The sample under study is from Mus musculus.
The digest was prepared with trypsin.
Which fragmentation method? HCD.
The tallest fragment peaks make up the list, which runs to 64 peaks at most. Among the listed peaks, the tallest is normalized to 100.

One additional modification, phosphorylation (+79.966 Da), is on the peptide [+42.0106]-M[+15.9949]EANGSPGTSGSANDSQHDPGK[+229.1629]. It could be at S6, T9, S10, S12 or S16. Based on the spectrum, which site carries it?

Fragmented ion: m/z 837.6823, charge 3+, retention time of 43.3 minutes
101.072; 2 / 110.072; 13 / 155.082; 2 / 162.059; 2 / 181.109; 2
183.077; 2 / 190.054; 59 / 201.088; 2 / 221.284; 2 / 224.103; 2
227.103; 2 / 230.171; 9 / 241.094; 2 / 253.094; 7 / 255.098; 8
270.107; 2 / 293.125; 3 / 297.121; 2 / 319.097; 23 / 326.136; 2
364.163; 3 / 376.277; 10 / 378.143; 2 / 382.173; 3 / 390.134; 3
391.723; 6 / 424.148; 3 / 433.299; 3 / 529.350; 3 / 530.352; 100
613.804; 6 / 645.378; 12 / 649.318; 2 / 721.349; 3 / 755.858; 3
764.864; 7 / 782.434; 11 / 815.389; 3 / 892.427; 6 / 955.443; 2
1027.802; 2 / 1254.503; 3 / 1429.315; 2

The modification is on S6: [+42.0106]-M[+15.9949]EANGS[+79.9663]PGTSGSANDSQHDPGK[+229.1629]. When tested against y14²⁺ at 815.389 and y16²⁺ at 892.427, the placement at S6 holds and the placement at T9 does not. S6, not S10, is consistent with y13²⁺ at 764.864, y14²⁺ at 815.389 and y16²⁺ at 892.427. Localization to S6 is in line with y12²⁺ at 721.349, y13²⁺ at 764.864 and y16²⁺ at 892.427; localization to S12 is not.

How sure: 0.99
Fragment annotation: 530.352 is y3, 190.054 is b1, 319.097 is b2, 110.072 is immonium H, 645.378 is y4, 782.434 is y5, 376.277 is y1, 230.171 is whole tag, 255.098 is b2-CH4SO, 253.094 is int. HD, 764.864 is y13²⁺, 892.427 is y16²⁺, 613.804 is y9²⁺, 391.723 is y5²⁺, 390.134 is b3, 721.349 is y12²⁺, 433.299 is y2, 815.389 is y14²⁺, 755.858 is y13-H2O²⁺, 183.077 is int. EA-H2O, 955.443 is y18-H3PO4²⁺, 270.107 is int. DPG, 162.059 is a1, 326.136 is b3-CH4SO, 649.318 is y10²⁺, 155.082 is int. PG, 201.088 is int. EA, 101.072 is immonium Q